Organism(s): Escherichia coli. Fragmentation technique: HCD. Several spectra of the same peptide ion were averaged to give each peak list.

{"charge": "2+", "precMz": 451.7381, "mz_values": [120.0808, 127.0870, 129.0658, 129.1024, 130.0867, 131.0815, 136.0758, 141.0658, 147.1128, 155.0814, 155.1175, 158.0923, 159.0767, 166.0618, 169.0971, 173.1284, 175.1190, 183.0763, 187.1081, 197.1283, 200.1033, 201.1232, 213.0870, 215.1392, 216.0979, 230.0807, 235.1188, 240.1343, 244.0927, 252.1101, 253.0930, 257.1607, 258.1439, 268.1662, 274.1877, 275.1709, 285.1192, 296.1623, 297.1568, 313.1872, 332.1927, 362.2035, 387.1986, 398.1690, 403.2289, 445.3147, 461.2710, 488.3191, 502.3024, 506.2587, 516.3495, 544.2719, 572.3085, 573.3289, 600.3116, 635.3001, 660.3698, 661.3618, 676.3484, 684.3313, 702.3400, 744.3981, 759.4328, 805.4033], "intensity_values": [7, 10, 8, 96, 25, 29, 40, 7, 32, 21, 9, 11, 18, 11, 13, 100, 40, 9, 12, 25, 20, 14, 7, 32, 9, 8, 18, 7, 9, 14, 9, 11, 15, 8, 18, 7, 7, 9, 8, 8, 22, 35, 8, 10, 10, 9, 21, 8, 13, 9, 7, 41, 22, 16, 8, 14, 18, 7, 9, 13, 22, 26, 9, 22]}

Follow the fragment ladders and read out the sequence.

Converting the precursor at m/z 451.7381 (2+) to neutral mass gives 901.462 Da.

y series, C-terminal end first, starting from the mass of water plus a proton (19.018):
y1 175.1190: +156.1012 = R
y2 274.1877: +99.0687 = V
y3 403.2289: +129.0412 = E
y4 502.3024: +99.0735 = V
y5 573.3289: +71.0265 = A
y7 744.3981: +171.0692 = perhaps G + N (order unknown)
Beyond the last y ion, up to the whole peptide (MH+): 158.07 = perhaps A + S, or G + T (order unknown)

b series, N-terminal residue first, counted from a proton (1.007):
b2 159.0767: +158.0694 = perhaps A + S, or G + T (order unknown)
b3 216.0979: +57.0212 = G

From b 216.0979, y 573.3289 and the neutral mass: 114.05 = N

Partial sequence: [158.0694]GNAVEVR.

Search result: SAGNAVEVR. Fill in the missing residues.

SA accounts for the 158.0694 gap (calc. 158.069).
The peptide's calculated mass is 901.462 Da.

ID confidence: firm
Peak annotations: y1 175.1190, a2 131.0815, y7 744.3981, y2 274.1877, b2 159.0767, y5 573.3289, y4 502.3024, y2-NH3 257.1607, y1-NH3 158.0923, y3 403.2289, b3 216.0979, b2-H2O 141.0658